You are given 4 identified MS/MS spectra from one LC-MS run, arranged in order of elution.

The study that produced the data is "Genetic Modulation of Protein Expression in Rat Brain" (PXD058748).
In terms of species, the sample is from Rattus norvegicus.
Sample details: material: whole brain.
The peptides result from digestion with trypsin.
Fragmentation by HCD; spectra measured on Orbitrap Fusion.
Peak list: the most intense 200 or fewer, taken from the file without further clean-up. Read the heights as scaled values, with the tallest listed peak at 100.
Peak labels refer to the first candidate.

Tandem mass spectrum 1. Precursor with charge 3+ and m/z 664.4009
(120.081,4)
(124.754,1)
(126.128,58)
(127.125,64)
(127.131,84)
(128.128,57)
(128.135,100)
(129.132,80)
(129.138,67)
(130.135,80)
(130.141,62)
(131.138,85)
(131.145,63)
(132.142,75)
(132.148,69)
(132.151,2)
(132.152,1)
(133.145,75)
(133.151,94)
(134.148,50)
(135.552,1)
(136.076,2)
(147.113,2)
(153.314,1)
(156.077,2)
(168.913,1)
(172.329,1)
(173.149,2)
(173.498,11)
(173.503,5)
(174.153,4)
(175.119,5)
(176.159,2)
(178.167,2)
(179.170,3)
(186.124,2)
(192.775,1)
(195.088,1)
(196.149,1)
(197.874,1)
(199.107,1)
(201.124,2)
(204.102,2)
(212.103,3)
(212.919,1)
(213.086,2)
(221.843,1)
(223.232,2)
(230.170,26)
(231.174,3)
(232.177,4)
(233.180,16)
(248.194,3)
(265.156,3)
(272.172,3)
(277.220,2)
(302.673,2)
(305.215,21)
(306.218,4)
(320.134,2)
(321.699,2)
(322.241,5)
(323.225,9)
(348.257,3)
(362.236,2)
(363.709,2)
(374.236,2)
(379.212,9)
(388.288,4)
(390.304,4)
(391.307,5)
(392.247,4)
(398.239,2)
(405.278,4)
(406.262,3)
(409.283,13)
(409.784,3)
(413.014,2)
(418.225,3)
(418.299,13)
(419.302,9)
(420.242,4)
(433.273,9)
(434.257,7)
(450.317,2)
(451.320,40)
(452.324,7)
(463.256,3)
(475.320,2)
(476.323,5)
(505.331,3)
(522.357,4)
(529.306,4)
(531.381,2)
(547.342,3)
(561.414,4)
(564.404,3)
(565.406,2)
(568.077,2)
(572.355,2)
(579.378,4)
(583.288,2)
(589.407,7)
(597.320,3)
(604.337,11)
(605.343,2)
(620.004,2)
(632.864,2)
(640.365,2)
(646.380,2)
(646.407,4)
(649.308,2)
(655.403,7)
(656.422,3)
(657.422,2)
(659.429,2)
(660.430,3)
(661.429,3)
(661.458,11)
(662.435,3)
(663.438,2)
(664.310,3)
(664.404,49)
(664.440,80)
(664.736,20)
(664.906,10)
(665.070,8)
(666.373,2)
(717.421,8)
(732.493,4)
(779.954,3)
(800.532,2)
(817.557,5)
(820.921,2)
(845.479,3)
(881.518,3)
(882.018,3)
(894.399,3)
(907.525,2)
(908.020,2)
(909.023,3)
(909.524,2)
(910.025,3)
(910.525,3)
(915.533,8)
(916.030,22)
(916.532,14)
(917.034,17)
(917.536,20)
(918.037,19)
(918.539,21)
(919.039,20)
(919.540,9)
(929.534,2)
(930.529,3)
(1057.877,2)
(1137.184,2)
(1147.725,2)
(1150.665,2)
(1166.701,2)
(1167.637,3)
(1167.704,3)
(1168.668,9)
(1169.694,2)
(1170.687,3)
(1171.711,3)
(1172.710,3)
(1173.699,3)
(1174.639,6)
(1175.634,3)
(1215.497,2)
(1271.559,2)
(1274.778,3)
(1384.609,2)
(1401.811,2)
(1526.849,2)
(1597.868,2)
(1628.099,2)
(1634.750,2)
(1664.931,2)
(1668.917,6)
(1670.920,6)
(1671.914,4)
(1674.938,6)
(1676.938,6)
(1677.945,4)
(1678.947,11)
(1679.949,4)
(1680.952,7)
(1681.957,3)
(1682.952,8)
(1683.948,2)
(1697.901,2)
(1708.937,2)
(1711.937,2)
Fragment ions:
m/z 451.320: y1+
m/z 564.404: y2+
m/z 661.458: y3+
m/z 817.557: y4+
m/z 409.283: y4++
m/z 1274.778: y8+
m/z 433.273: b1+
m/z 604.337: b3+
m/z 717.421: b4+
m/z 845.479: b5+
m/z 1174.639: b8+
m/z 800.532: y4-NH3+
m/z 405.278: a1+
m/z 664.404: precursor+++
m/z 305.215: tag ion
m/z 126.128: reporter ion
m/z 127.125: reporter ion
m/z 127.131: reporter ion
m/z 128.128: reporter ion
m/z 128.135: reporter ion
m/z 129.132: reporter ion
m/z 129.138: reporter ion
m/z 130.135: reporter ion
m/z 130.141: reporter ion
m/z 131.138: reporter ion
m/z 131.145: reporter ion
m/z 132.142: reporter ion
m/z 132.148: reporter ion
m/z 132.151: reporter ion
m/z 132.152: reporter ion
m/z 133.145: reporter ion
m/z 133.151: reporter ion
m/z 134.148: reporter ion
m/z 306.218: tag ion iso1
m/z 409.784: y4++ iso1
m/z 452.324: y1+ iso1
m/z 565.406: y2+ iso1
m/z 605.343: b3+ iso1
m/z 664.736: precursor+++ iso1
m/z 665.070: precursor+++ iso2
m/z 1175.634: b8+ iso1
Peptide call: [+304.2071]-QGNIQTLDRPIK[+304.2071]
Confidence in the match: near certain
Other possibilities: -
Precursor mass error: -0.6 ppm
Share of listed intensity explained: 66%
Observed mass: 1990.181 Da
Stretches of unproven order: G2-N3, T6-D8

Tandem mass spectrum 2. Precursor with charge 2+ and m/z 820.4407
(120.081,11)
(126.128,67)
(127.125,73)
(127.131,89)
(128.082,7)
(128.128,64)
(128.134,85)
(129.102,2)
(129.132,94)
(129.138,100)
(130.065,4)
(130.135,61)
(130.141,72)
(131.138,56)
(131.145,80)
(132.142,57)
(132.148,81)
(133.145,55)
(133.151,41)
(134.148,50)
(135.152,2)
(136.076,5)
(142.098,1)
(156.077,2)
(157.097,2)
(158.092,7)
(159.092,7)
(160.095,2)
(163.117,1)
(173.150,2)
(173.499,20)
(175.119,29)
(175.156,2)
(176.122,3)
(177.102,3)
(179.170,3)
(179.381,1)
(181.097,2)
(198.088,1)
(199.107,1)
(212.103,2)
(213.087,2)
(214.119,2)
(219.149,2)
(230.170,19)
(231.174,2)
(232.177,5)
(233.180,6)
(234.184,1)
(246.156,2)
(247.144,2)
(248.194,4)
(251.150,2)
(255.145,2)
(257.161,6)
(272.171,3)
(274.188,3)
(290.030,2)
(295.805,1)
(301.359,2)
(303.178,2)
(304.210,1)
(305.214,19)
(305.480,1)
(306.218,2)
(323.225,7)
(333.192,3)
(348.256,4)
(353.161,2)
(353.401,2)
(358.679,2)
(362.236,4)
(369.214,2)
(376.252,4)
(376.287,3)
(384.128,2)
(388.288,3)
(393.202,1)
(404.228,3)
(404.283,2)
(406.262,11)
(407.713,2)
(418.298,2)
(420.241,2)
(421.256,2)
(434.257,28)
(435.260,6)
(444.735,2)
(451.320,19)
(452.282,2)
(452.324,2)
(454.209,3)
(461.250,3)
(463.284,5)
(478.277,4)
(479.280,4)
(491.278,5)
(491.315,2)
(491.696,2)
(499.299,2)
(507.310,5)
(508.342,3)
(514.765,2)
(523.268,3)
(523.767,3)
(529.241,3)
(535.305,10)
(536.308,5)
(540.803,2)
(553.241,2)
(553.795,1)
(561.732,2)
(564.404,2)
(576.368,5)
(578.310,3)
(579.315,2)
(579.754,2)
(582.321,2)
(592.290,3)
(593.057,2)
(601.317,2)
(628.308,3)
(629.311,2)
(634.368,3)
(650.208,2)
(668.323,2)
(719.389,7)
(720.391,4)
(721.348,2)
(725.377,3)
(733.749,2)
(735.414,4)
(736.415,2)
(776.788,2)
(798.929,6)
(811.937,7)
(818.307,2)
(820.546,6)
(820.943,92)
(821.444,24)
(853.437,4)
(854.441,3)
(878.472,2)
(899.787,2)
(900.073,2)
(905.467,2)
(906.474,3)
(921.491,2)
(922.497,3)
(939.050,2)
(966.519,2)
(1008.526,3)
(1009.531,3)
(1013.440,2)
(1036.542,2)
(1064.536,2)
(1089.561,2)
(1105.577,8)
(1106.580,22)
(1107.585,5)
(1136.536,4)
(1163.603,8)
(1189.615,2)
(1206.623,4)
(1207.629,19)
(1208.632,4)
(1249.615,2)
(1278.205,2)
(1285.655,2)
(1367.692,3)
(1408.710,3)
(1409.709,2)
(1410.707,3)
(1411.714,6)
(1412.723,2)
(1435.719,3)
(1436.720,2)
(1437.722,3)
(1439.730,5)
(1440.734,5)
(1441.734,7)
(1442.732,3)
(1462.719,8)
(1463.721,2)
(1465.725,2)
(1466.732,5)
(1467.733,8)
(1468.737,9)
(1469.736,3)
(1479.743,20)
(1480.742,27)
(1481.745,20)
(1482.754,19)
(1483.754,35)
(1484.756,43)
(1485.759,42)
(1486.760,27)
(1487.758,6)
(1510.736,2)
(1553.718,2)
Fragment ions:
m/z 175.119: y1+
m/z 274.188: y2+
m/z 421.256: y3+
m/z 478.277: y4+
m/z 634.368: y6+
m/z 735.414: y7+
m/z 921.491: y8+
m/z 461.250: y8++
m/z 1008.526: y9+
m/z 1105.577: y10+
m/z 1206.623: y11+
m/z 434.257: b1+
m/z 535.305: b2+
m/z 719.389: b4+
m/z 905.467: b5+
m/z 158.092: y1-NH3+
m/z 257.161: y2-NH3+
m/z 404.228: y3-NH3+
m/z 406.262: a1+
m/z 507.310: a2+
m/z 214.119: internal GVG
m/z 529.241: internal PSWTG
m/z 628.308: internal PSWTGV
m/z 120.081: immonium F
m/z 159.092: immonium W
m/z 305.214: tag ion
m/z 126.128: reporter ion
m/z 127.125: reporter ion
m/z 127.131: reporter ion
m/z 128.128: reporter ion
m/z 128.134: reporter ion
m/z 129.132: reporter ion
m/z 129.138: reporter ion
m/z 130.135: reporter ion
m/z 130.141: reporter ion
m/z 131.138: reporter ion
m/z 131.145: reporter ion
m/z 132.142: reporter ion
m/z 132.148: reporter ion
m/z 133.145: reporter ion
m/z 133.151: reporter ion
m/z 134.148: reporter ion
m/z 135.152: reporter ion
m/z 160.095: immonium W iso1
m/z 176.122: y1+ iso1
m/z 306.218: tag ion iso1
m/z 435.260: b1+ iso1
m/z 536.308: b2+ iso1
m/z 720.391: b4+ iso1
m/z 736.415: y7+ iso1
m/z 1009.531: y9+ iso1
Peptide call: [+304.2071]-ETPSWTGVGFVR
Confidence in the match: near certain
Other possibilities: -
Precursor mass error: -1.3 ppm
Share of listed intensity explained: 62%
Protein match: Laminin subunit beta-2 (Lamb2, P15800)
Protein positions: 593-604
Observed mass: 1638.867 Da
Stretches of unproven order: G7-V8

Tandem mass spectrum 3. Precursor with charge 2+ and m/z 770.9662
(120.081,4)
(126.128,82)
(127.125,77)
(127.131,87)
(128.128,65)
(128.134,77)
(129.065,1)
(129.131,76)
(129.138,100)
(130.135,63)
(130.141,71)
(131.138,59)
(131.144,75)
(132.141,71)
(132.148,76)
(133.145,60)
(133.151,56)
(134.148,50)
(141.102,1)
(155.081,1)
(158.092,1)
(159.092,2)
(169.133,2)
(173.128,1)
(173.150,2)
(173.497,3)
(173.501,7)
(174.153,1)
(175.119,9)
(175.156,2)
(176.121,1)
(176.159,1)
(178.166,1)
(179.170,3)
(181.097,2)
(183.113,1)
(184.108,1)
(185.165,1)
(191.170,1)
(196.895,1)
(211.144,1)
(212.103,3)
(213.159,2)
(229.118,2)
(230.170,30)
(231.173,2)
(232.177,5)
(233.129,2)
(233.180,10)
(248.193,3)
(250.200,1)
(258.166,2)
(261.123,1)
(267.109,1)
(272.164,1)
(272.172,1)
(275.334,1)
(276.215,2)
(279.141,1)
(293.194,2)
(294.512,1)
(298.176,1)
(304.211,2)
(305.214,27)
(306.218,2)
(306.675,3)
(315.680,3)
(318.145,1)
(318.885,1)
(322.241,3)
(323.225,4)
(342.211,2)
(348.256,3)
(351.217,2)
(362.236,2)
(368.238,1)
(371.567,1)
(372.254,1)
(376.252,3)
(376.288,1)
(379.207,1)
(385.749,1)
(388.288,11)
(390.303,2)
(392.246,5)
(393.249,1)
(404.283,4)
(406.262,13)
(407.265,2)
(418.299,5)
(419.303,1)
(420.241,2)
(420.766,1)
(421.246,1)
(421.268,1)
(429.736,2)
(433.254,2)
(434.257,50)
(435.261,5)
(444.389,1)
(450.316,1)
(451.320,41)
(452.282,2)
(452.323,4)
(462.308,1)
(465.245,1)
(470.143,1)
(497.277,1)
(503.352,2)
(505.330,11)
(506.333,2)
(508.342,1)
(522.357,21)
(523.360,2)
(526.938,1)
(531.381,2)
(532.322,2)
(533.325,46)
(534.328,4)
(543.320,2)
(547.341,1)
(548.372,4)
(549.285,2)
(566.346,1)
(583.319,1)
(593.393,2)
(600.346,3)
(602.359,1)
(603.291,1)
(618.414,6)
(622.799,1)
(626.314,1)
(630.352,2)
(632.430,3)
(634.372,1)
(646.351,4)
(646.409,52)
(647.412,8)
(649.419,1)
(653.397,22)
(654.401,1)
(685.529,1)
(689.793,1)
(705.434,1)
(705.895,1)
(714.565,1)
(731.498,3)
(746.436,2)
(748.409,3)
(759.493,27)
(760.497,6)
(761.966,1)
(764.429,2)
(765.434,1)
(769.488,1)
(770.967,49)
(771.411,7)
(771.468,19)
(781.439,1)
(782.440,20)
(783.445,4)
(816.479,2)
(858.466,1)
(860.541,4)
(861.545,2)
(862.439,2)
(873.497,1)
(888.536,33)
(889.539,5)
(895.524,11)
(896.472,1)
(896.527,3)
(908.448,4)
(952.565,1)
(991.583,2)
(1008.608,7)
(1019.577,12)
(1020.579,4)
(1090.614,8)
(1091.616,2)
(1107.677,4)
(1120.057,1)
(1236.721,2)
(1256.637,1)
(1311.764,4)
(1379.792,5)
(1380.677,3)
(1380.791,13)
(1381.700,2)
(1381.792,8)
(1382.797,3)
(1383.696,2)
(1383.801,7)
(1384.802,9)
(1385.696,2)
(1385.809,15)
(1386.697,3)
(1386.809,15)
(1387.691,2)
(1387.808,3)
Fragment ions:
m/z 451.320: y1+
m/z 522.357: y2+
m/z 653.397: y3+
m/z 782.440: y4+
m/z 895.524: y5+
m/z 1008.608: y6+
m/z 1107.677: y7+
m/z 434.257: b1+
m/z 533.325: b2+
m/z 646.409: b3+
m/z 759.493: b4+
m/z 888.536: b5+
m/z 1019.577: b6+
m/z 1090.614: b7+
m/z 764.429: y4-H2O+
m/z 991.583: y6-NH3+
m/z 406.262: a1+
m/z 505.330: a2+
m/z 618.414: a3+
m/z 731.498: a4+
m/z 860.541: a5+
m/z 761.966: precursor-H2O++
m/z 770.967: precursor++
m/z 185.165: internal VL-CO
m/z 213.159: internal VL
m/z 305.214: tag ion
m/z 126.128: reporter ion
m/z 127.125: reporter ion
m/z 127.131: reporter ion
m/z 128.128: reporter ion
m/z 128.134: reporter ion
m/z 129.131: reporter ion
m/z 129.138: reporter ion
m/z 130.135: reporter ion
m/z 130.141: reporter ion
m/z 131.138: reporter ion
m/z 131.144: reporter ion
m/z 132.141: reporter ion
m/z 132.148: reporter ion
m/z 133.145: reporter ion
m/z 133.151: reporter ion
m/z 134.148: reporter ion
m/z 306.218: tag ion iso1
m/z 407.265: a1+ iso1
m/z 435.261: b1+ iso1
m/z 452.323: y1+ iso1
m/z 506.333: a2+ iso1
m/z 523.360: y2+ iso1
m/z 534.328: b2+ iso1
m/z 647.412: b3+ iso1
m/z 654.401: y3+ iso1
m/z 760.497: b4+ iso1
m/z 765.434: y4-H2O+ iso1
m/z 771.468: precursor++ iso1
m/z 783.445: y4+ iso1
m/z 861.545: a5+ iso1
m/z 889.539: b5+ iso1
m/z 896.527: y5+ iso1
m/z 1020.579: b6+ iso1
m/z 1091.616: b7+ iso1
Peptide call: [+304.2071]-EVLIEMAK[+304.2071]
Confidence in the match: near certain
Other possibilities: -
Precursor mass error: -0.8 ppm
Share of listed intensity explained: 81%
Protein match: S-methyl-5'-thioadenosine phosphorylase (Mtap, Q7TP15)
Protein positions: 233-240
Observed mass: 1539.918 Da
Stretches of unproven order: none

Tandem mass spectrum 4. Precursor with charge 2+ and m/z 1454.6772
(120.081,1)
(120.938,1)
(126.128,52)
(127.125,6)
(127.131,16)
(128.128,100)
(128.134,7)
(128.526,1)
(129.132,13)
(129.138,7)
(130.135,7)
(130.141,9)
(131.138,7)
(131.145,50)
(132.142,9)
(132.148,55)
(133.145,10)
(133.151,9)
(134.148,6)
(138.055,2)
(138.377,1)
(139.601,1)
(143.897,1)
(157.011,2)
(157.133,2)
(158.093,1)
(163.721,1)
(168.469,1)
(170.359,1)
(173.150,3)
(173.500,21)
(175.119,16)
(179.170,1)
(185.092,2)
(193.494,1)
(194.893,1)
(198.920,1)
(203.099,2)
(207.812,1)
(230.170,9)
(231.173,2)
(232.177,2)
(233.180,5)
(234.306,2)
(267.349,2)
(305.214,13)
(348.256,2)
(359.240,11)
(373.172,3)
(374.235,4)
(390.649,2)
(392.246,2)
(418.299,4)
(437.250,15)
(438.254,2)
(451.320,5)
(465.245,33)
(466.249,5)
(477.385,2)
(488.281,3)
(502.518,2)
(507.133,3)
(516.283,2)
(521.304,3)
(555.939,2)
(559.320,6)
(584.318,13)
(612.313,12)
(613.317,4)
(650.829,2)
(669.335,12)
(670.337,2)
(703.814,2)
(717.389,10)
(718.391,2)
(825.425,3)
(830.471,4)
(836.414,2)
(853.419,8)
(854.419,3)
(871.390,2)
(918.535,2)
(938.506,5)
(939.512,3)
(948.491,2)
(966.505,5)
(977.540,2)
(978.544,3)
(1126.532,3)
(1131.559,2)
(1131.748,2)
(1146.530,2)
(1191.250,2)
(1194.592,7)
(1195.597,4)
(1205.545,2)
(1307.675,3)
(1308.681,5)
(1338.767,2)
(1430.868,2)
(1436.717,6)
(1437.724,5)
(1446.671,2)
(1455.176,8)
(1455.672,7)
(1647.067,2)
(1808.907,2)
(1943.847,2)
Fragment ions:
m/z 175.119: y1+
m/z 359.240: y3+
m/z 488.281: y4+
m/z 559.320: y5+
m/z 717.389: y7+
m/z 830.471: y8+
m/z 977.540: y9+
m/z 1194.592: y11+
m/z 1307.675: y12+
m/z 1436.717: y13+
m/z 465.245: b1+
m/z 612.313: b2+
m/z 669.335: b3+
m/z 853.419: b5+
m/z 966.505: b6+
m/z 1126.532: b7+
m/z 158.093: y1-NH3+
m/z 948.491: b6-H2O+
m/z 437.250: a1+
m/z 584.318: a2+
m/z 825.425: a5+
m/z 938.506: a6+
m/z 185.092: internal PS
m/z 373.172: internal TAEA
m/z 507.133: internal C[+57.0215]C[+57.0215]AD
m/z 120.081: immonium F
m/z 305.214: tag ion
m/z 126.128: reporter ion
m/z 127.125: reporter ion
m/z 127.131: reporter ion
m/z 128.128: reporter ion
m/z 128.134: reporter ion
m/z 129.132: reporter ion
m/z 129.138: reporter ion
m/z 130.135: reporter ion
m/z 130.141: reporter ion
m/z 131.138: reporter ion
m/z 131.145: reporter ion
m/z 132.142: reporter ion
m/z 132.148: reporter ion
m/z 133.145: reporter ion
m/z 133.151: reporter ion
m/z 134.148: reporter ion
m/z 438.254: a1+ iso1
m/z 466.249: b1+ iso1
m/z 613.317: b2+ iso1
m/z 670.337: b3+ iso1
m/z 718.391: y7+ iso1
m/z 854.419: b5+ iso1
m/z 939.512: a6+ iso1
m/z 1195.597: y11+ iso1
m/z 1437.724: y13+ iso1
Peptide call: [+304.2071]-C[+57.0215]FGPSIC[+57.0215]C[+57.0215]ADELGC[+57.0215]FLGTAEALR
Confidence in the match: near certain
Other possibilities: -
Precursor mass error: +1.7 ppm
Share of listed intensity explained: 80%
Protein match: Vasopressin-neurophysin 2-copeptin (Avp, P01186)
Protein positions: 56-78
Observed mass: 2907.340 Da
Stretches of unproven order: P4-S5, C8-D10, G13-C14, G17-T18, A21-L22